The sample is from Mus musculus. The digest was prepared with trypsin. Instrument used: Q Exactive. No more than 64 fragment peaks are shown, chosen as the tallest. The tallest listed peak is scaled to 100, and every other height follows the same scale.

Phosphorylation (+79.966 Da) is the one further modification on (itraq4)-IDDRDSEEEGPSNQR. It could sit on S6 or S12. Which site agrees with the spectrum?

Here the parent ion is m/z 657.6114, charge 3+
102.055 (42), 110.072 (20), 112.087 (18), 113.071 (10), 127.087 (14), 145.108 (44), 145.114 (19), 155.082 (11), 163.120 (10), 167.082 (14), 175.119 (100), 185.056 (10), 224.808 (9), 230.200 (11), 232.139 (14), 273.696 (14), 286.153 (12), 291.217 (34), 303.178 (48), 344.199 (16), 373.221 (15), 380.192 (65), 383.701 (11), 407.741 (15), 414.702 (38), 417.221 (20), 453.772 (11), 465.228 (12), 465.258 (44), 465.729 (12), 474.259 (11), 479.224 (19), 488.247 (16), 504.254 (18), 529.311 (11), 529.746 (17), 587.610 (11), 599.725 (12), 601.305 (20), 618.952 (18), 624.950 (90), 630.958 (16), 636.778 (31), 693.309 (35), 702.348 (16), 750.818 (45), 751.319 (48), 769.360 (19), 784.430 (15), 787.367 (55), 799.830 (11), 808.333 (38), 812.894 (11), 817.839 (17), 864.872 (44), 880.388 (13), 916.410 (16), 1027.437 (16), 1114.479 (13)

It is S6, and not S12, that fits y4 at 504.254, y5 at 601.305 and y7 at 787.367. site: S6 | peptide: (itraq4)-IDDRDS(ph)EEEGPSNQR.

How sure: high, 99%
Ions assigned:
ion	m/z
y1	175.119
parent-H3PO4^3+	624.950
b5^2+	380.192
y7	787.367
y13-H3PO4^2+ 13C	751.319
y2	303.178
y13-H3PO4^2+	750.818
cleaved tag	145.108
E immonium	102.055
b6-H3PO4^2+	414.702
y14-H3PO4^2+	808.333
y12-H3PO4^2+	693.309
b10-H3PO4^2+	636.778
y3	417.221
y5	601.305
y7-H2O	769.360
b7-H3PO4^2+	479.224
y4	504.254
R-NH3 immonium	112.087
y9-H2O	1027.437
y8	916.410
b3	488.247
b2	373.221
int. GP-CO	127.087
y10-H3PO4	1114.479
y2-NH3	286.153
int. GP	155.082
a1	230.200